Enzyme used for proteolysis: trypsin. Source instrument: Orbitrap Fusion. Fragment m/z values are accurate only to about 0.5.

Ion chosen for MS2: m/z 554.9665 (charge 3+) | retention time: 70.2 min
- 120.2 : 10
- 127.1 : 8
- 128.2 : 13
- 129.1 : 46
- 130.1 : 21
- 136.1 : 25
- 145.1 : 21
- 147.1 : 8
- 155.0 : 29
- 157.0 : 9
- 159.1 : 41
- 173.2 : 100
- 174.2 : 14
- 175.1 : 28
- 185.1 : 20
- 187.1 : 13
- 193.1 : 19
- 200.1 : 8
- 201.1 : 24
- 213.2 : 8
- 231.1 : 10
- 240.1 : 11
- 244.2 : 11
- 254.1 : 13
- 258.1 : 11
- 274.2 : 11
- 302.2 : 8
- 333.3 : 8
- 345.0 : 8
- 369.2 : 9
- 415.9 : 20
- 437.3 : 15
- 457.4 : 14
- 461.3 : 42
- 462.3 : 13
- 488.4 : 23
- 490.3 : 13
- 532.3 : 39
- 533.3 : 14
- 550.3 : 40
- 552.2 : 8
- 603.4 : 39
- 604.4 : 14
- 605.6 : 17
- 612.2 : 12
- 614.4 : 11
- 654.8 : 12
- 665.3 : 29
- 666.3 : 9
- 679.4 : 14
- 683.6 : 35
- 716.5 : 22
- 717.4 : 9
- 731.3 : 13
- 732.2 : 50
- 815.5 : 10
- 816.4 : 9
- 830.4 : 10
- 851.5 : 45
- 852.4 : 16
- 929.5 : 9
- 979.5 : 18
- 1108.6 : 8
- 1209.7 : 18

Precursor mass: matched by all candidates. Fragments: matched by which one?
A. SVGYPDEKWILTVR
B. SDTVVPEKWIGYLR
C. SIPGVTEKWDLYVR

Option: C; peptide: SIPGVTEKWDLYVR.

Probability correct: 0.99
Matched peaks:
* 136.1 = immonium Y
* 159.1 = immonium W
* 173.2 = a2
* 175.1 = y1
* 201.1 = b2
* 274.2 = y2
* 333.3 = y5^2
* 437.3 = y3
* 490.3 = y7^2
* 532.3 = y4-H2O
* 550.3 = y4
* 654.8 = y10^2
* 665.3 = y5
* 666.3 = y5 isotope
* 683.6 = y11^2
* 732.2 = y12^2
* 851.5 = y6
* 852.4 = y6 isotope
* 979.5 = y7
* 1108.6 = y8
* 1209.7 = y9